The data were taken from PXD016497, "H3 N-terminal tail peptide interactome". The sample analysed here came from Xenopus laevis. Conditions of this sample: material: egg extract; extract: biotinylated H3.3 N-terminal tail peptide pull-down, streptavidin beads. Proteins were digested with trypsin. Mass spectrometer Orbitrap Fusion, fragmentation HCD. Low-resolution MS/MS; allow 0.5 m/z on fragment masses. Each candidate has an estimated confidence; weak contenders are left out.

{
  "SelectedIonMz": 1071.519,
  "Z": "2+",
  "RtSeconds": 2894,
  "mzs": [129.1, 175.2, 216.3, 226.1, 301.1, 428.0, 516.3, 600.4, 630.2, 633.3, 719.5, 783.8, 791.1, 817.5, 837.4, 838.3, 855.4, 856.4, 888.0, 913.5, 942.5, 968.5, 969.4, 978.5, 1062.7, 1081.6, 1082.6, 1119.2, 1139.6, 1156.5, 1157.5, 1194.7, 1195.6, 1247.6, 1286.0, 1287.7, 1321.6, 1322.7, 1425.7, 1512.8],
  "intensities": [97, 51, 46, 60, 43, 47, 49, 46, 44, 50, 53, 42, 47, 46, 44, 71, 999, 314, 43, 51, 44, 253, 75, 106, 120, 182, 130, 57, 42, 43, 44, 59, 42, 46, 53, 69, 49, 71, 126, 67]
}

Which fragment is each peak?
175.2 is y1+, 855.4 is y7+, 968.5 is y8+, 1081.6 is y9+, 1194.7 is y10+, 1322.7 is y11+, 1425.7 is y12+, 216.3 is b2+, 630.2 is b6+, 1287.7 is b12+, 837.4 is y7-H2O+, 428.0 is b4-NH3+, 1156.5 is b11-H2O+, 1157.5 is b11-NH3+, 1062.7 is p-H2O++, 856.4 is y7+ isotope, 969.4 is y8+ isotope, 1082.6 is y9+ isotope, 1195.6 is y10+ isotope

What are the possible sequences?
NTNDANSCQIIIPQNQVNR
Est. probability: 99%

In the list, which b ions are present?
b2, b6 and b12.